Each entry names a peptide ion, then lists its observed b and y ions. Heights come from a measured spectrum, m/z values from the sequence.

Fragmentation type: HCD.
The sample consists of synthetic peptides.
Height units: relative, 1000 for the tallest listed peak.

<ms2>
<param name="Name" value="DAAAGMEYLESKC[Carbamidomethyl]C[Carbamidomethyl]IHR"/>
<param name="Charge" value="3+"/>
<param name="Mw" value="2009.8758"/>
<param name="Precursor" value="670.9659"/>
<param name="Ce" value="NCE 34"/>
<mzs>175.119 187.071 258.108 312.178 329.146 386.167 425.262 437.213 480.729 545.250 585.293 601.792 683.324 745.323 747.845 813.365 841.876 873.418 877.395 912.913 960.450 1089.493 1202.577 1365.640</mzs>
<intensities>547 1000 610 142 68 35 46 21 78 66 99 156 246 211 183 102 484 93 334 172 258 217 108 39</intensities>
<ann>"y(1)" "b(2)" "b(3)" "y(2)" "b(4)" "b(5)" "y(3)" "y(6)++" "y(7)++" "y(8)++" "y(4)" "y(9)++" "y(10)++" "y(5)" "y(11)++" "y(12)++" "y(13)++" "y(6)" "y(14)++" "y(15)++" "y(7)" "y(8)" "y(9)" "y(10)"</ann>
</ms2>

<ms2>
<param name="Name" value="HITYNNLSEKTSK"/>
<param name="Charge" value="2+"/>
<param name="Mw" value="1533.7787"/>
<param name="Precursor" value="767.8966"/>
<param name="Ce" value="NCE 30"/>
<mzs>147.113 234.145 251.150 335.193 352.198 463.287 592.330 679.362 694.844 856.431 1072.506 1183.595 1200.601 1284.643 1397.727</mzs>
<intensities>53 59 901 143 78 128 76 93 52 51 61 119 70 1000 98</intensities>
<ann>"y(1)" "y(2)" "b(2)" "y(3)" "b(3)" "y(4)" "y(5)" "y(6)" "b(12)++" "b(7)" "b(9)" "y(10)" "b(10)" "y(11)" "y(12)"</ann>
</ms2>

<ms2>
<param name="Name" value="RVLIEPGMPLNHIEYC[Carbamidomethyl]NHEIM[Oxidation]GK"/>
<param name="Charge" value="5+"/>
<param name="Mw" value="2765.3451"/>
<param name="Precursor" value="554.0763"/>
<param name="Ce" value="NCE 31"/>
<mzs>147.113 204.134 256.177 351.170 365.681 369.261 422.703 464.254 482.345 502.718 516.231 584.250 588.315 591.940 593.296 611.388 624.291 648.771 667.971 686.978 705.313 719.329 765.462 773.842 830.864 844.398 935.932 1029.963 1296.535</mzs>
<intensities>127 73 47 59 43 587 25 43 1000 31 60 60 21 39 99 787 830 74 79 93 115 324 262 92 85 33 224 35 34</intensities>
<ann>"y(1)" "y(2)" "b(2)" "y(3)" "y(6)++" "b(3)" "y(7)++" "y(4)" "b(4)" "y(8)++" "y(12)+++" "y(9)++" "b(15)+++" "y(14)+++" "y(5)" "b(5)" "y(15)+++" "y(10)++" "y(16)+++" "y(17)+++" "y(11)++" "y(18)+++" "b(7)" "y(12)++" "y(13)++" "y(7)" "y(15)++" "y(17)++" "y(10)"</ann>
</ms2>

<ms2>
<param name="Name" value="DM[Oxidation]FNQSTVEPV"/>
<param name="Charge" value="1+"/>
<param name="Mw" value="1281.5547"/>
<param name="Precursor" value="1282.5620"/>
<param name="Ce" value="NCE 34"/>
<mzs>215.139 263.070 410.138 524.181 652.240 739.272 939.388</mzs>
<intensities>303 1000 429 500 794 183 72</intensities>
<ann>"y(2)" "b(2)" "b(3)" "b(4)" "b(5)" "b(6)" "b(8)"</ann>
</ms2>

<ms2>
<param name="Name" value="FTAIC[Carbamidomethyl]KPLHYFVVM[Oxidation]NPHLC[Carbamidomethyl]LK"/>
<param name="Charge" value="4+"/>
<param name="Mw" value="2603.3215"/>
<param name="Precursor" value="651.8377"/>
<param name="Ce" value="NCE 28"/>
<mzs>147.113 249.123 260.197 320.160 384.215 420.228 534.787 558.615 564.289 613.823 616.318 628.660 645.660 671.358 687.357 721.370 724.702 739.387 762.397 767.423 768.889 786.076 819.758 820.079 942.487</mzs>
<intensities>299 485 161 117 168 99 199 129 124 225 272 140 525 175 295 142 659 215 575 259 180 1000 205 370 306</intensities>
<ann>"y(1)" "b(2)" "y(2)" "b(3)" "y(6)++" "y(3)" "b(9)++" "y(13)+++" "y(9)++" "y(10)++" "b(10)++" "y(15)+++" "b(16)+++" "y(16)+++" "y(11)++" "b(6)" "y(17)+++" "b(12)++" "y(18)+++" "y(6)" "y(12)++" "y(19)+++" "y(20)+++" "b(20)+++" "y(15)++"</ann>
</ms2>

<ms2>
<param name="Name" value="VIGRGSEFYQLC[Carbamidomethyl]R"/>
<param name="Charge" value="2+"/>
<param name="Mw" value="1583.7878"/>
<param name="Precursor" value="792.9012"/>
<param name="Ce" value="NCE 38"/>
<mzs>175.119 213.160 335.150 423.727 426.282 448.234 569.288 570.336 576.292 658.314 686.825 699.378 739.356 743.367 846.447 886.424 1009.510 1015.467 1102.499 1137.569 1159.520 1250.653</mzs>
<intensities>995 382 158 51 218 238 53 77 208 81 144 570 354 129 631 547 416 219 214 511 1000 155</intensities>
<ann>"y(1)" "b(2)" "y(2)" "b(8)++" "b(4)" "y(3)" "b(10)++" "b(6)" "y(4)" "y(10)++" "y(11)++" "b(7)" "y(5)" "y(12)++" "b(8)" "y(6)" "b(9)" "y(7)" "y(8)" "b(10)" "y(9)" "b(11)"</ann>
</ms2>

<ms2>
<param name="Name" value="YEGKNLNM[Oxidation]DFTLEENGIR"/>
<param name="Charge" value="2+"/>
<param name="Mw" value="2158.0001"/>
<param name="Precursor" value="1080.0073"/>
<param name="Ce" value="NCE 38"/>
<mzs>175.119 288.203 293.113 345.224 350.135 459.267 478.230 588.310 592.273 705.357 717.353 830.437 931.484 1078.553 1193.580 1454.658</mzs>
<intensities>513 59 468 159 128 471 75 487 395 186 445 439 568 1000 499 53</intensities>
<ann>"y(1)" "y(2)" "b(2)" "y(3)" "b(3)" "y(4)" "b(4)" "y(5)" "b(5)" "b(6)" "y(6)" "y(7)" "y(8)" "y(9)" "y(10)" "y(12)"</ann>
</ms2>

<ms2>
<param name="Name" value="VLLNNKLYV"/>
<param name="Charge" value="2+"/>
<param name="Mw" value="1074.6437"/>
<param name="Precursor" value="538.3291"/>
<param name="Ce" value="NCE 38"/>
<mzs>118.086 213.160 281.150 522.329 636.372 750.414 795.509 863.499</mzs>
<intensities>333 1000 291 127 78 89 268 129</intensities>
<ann>"y(1)" "b(2)" "y(2)" "y(4)" "y(5)" "y(6)" "b(7)" "y(7)"</ann>
</ms2>